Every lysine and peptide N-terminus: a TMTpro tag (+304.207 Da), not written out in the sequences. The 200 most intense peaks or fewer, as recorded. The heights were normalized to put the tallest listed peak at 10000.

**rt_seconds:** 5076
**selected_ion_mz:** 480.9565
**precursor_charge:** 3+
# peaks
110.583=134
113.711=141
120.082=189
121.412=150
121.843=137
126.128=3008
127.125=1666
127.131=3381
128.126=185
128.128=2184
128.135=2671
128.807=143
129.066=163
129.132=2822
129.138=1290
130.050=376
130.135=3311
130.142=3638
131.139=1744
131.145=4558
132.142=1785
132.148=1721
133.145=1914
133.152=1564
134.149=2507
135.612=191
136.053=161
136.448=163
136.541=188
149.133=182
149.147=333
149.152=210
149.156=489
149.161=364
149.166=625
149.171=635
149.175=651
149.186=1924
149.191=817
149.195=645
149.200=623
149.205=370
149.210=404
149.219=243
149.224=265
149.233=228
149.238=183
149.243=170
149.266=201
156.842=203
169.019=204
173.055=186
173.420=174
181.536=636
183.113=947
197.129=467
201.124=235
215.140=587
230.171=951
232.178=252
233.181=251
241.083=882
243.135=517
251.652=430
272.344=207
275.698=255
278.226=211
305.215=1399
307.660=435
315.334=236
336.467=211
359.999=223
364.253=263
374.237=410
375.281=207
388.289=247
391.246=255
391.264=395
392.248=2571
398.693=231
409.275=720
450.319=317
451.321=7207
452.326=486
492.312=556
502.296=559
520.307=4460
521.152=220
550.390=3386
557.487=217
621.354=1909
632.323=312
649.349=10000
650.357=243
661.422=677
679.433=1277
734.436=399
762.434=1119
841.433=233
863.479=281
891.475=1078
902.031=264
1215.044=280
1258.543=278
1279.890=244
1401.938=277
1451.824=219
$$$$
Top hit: SQELEVK [99%]
Molecular formula: C51[13C]14H111N11[15N]4O20 | Source protein: Cytoplasmic dynein 1 heavy chain 1 (Dync1h1, Q9JHU4) | Location: 3224-3230 | Observed mass: 1439.848 Da
Identified fragments: [(126.128, "tag reporter"), (127.125, "tag reporter"), (127.131, "tag reporter"), (128.126, "tag reporter"), (128.128, "tag reporter"), (128.135, "tag reporter"), (129.132, "tag reporter"), (129.138, "tag reporter"), (130.135, "tag reporter"), (130.142, "tag reporter"), (131.139, "tag reporter"), (131.145, "tag reporter"), (132.142, "tag reporter"), (132.148, "tag reporter"), (133.145, "tag reporter"), (133.152, "tag reporter"), (134.149, "tag reporter"), (215.140, "int EL-CO"), (243.135, "int EL"), (275.698, "y(2)^2"), (305.215, "cleaved tag"), (364.253, "a(1)"), (392.248, "b(1)"), (451.321, "y(1)"), (452.326, "y(1) 13C"), (492.312, "a(2)"), (502.296, "b(2)-H2O"), (520.307, "b(2)"), (550.390, "y(2)"), (621.354, "a(3)"), (632.323, "b(3)-NH3"), (649.349, "b(3)"), (650.357, "b(3) 13C"), (661.422, "y(3)-H2O"), (679.433, "y(3)"), (734.436, "a(4)"), (762.434, "b(4)"), (863.479, "a(5)"), (891.475, "b(5)")]

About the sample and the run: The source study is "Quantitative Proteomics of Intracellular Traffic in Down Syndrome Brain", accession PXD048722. Sample species: Mus musculus. Conditions of this sample: strain: Ts65Dn x B6C3F1 offspring; material: cerebral cortex synaptic fraction; extract: Triton-insoluble synaptic fraction. The digest was prepared with trypsin. Measured on Orbitrap Fusion.